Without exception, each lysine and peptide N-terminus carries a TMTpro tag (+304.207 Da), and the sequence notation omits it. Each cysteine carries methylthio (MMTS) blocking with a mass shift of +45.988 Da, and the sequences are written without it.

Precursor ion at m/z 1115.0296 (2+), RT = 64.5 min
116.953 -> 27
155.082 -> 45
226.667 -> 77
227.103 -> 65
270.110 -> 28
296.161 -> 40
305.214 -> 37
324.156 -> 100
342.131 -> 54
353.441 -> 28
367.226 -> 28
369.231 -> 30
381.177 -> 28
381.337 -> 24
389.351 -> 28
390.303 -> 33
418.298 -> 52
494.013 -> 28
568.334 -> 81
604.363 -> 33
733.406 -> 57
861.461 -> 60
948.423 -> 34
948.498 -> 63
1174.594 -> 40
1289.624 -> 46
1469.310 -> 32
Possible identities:
- IGEEQSPEDAEDGPPELL, 0.90
Elemental formula: C89[13C]7H150N20[15N]2O38
Calculated monoisotopic mass: 2228.0657 Da
Precursor error: -9.4 ppm
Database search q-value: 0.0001
Protein: Histone-binding protein RBBP4 (RBBP4, Q09028)
Residues: 350-367
Species: Homo sapiens
Order taken from the database: G2-E3, P7-E8, A10-G13, P14-L18
Peak identities:
y5+: 568.33
b1+ +I: 418.30
b3+ +GE: 604.36
b4+ +E: 733.41
b5+ +Q: 861.46
b6+ +S: 948.50
b8+ +PE: 1174.59
b9+ +D: 1289.62
a1+: 390.30
int(DGP): 270.11
int(PPE): 324.16
int(PED): 342.13
int(GPPE): 381.18
tag ion: 305.21

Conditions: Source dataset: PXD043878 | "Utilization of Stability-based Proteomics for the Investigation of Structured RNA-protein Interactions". The material is from Homo sapiens. The sample: strain: LNCaP; material: nuclear lysate. The peptides come from proteins digested with trypsin. These are HCD spectra acquired on Orbitrap Exploris 480.